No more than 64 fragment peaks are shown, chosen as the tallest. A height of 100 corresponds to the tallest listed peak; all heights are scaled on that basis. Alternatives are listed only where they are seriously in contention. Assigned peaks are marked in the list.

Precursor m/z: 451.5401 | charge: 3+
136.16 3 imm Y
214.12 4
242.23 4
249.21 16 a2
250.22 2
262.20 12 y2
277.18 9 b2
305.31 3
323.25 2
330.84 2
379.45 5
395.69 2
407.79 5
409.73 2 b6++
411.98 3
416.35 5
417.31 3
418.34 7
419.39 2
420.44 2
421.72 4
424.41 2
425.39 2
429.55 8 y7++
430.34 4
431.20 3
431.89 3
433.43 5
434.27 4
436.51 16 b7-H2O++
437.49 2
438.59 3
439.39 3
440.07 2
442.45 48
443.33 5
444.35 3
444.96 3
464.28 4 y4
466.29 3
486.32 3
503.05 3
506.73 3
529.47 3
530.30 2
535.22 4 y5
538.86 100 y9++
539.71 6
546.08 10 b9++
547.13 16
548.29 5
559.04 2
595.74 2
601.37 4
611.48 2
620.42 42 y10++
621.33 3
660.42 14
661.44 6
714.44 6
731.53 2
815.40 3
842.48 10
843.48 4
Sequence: IYAM[+15.9949]HWASDSR
Match confidence: high
Next best: -
Modifications: oxidation on M4
Chemical formula: C59H85N17O18S
Theoretical neutral mass: 1351.5979 Da
Precursor error: +0.4 ppm
Intensity explained: 48%
Bond coverage: 6 of 10
Protein: Guanine nucleotide-binding protein subunit beta (CGI_10019080, K1PWZ3)
Position in protein: 59-69
Organism: Magallana gigas
Observed mass: 1351.598 Da

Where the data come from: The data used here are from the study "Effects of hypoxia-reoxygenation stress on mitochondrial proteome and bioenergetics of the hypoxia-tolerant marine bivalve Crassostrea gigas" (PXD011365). Species sampled: Magallana gigas. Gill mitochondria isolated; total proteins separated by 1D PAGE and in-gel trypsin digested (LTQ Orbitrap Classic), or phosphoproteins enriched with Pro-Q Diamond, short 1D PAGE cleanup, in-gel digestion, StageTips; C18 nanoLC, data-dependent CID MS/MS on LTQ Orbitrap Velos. Sample conditions: material: gill mitochondria; extract: phosphoprotein-enriched mitochondrial proteins. Protein digestion was performed with trypsin. Fragment masses are of low resolution, good to about 0.5 m/z.